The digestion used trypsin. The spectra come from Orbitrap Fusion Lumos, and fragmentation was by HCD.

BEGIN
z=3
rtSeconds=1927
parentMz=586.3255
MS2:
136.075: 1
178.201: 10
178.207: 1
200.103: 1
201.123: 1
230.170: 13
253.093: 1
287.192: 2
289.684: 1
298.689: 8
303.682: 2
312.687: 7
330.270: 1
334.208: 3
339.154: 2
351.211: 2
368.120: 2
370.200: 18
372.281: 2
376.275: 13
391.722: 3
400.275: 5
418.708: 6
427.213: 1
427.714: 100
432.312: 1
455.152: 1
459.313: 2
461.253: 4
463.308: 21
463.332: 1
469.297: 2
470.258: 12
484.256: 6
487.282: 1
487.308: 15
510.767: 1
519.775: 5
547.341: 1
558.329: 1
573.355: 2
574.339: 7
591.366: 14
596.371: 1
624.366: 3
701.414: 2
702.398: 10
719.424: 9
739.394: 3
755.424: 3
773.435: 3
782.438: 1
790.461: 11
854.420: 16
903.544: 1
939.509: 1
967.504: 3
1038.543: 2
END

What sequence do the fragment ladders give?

The precursor is at m/z 586.3255, its charge is 3+, and its neutral mass is 1755.955 Da.

y ions, from the C-terminus, starting at water plus a proton (19.018):
y1 376.275: +357.257 = K(+229.16)
y2 463.308: +87.033 = S
y3 591.366: +128.058 = Q
y4 719.424: +128.058 = Q
y5 790.461: +71.037 = A
y6 903.544: +113.083 = L/I
From the final y ion to the full peptide (MH+): 853.42 = residues not identified by this step

The b series is read from the N-terminus and starts from a proton (1.007):
b1 287.192: +286.185 = G with the terminal +229.16
b2 400.275: +113.083 = L/I
b3 487.308: +87.033 = S
b4 624.366: +137.058 = H
b5 739.394: +115.028 = D
b6 854.420: +115.026 = D
b7 967.504: +113.084 = L/I
b8 1038.543: +71.039 = A

[TMT6plex]-GISHDDIAQQSK[TMT6plex] matches; calculated mass 1755.952 Da. The steps do not tell L from I, so the letters chosen there are not shown by the ladders.

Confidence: 99%
Fragment ions: [(376.275, "y(1) +K[TMT6plex]"), (463.308, "y(2) +S"), (591.366, "y(3) +Q"), (719.424, "y(4) +Q"), (790.461, "y(5) +A"), (903.544, "y(6) +I"), (287.192, "b(1) +[TMT6plex]-G"), (400.275, "b(2) +I"), (487.308, "b(3) +S"), (624.366, "b(4) +H"), (312.687, "b(4)(2+)"), (739.394, "b(5) +D"), (370.200, "b(5)(2+)"), (854.420, "b(6) +D"), (427.714, "b(6)(2+)"), (967.504, "b(7) +I"), (484.256, "b(7)(2+)"), (1038.543, "b(8) +A"), (519.775, "b(8)(2+)"), (573.355, "y(3)-H2O"), (574.339, "y(3)-NH3"), (701.414, "y(4)-H2O"), (702.398, "y(4)-NH3"), (351.211, "y(4)-H2O(2+)"), (773.435, "y(5)-NH3"), (469.297, "b(3)-H2O"), (303.682, "b(4)-H2O(2+)"), (418.708, "b(6)-H2O(2+)"), (510.767, "b(8)-H2O(2+)"), (372.281, "a(2)"), (459.313, "a(3)"), (596.371, "a(4)"), (939.509, "a(7)"), (200.103, "internal AQ"), (201.123, "internal IS"), (253.093, "internal HD"), (368.120, "internal HDD"), (455.152, "internal SHDD"), (230.170, "whole tag")]